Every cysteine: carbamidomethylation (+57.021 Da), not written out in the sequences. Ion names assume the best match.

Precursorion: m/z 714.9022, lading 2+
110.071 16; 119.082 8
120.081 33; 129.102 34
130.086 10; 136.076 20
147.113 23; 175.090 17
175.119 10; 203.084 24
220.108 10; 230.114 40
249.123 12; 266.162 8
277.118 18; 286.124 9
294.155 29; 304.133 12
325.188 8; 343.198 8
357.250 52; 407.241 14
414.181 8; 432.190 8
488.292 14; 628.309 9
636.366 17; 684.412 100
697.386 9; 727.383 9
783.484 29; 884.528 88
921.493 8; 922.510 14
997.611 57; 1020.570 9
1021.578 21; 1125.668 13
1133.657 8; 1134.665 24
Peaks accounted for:
147.113  y1
357.250  y3
488.292  y4
684.412  y6
783.484  y7
884.528  y8
997.611  y9
1125.668  y10
203.084  b2
304.133  b3
432.190  b4
129.102  y1-H2O
130.086  y1-NH3
286.124  b3-H2O
414.181  b4-H2O
628.309  b6-H2O
727.383  b7-H2O
175.090  a2
230.114  TQ internal
325.188  TQL-H2O internal
343.198  TQL internal
Candidate sequences:
#1 MATQLTVPVMPIK, almost certain, 99%
Matched intensity: 67%
Cleavages seen: 9 of 12
From protein: 60S ribosomal protein L13 (rpl13, A0A2U9BCE2)
Order not fixed by the main ion series: M1-A2, P8-V9, P11-I12

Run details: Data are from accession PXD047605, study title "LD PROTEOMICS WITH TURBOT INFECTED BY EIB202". Organism: Scophthalmus maximus. Conditions of this sample: material: liver lipid droplets; time: 48 hours post-injection; treatment: PBS injection (control). The digest was prepared with trypsin. Fragment spectra were generated by HCD and measured on Q Exactive HF.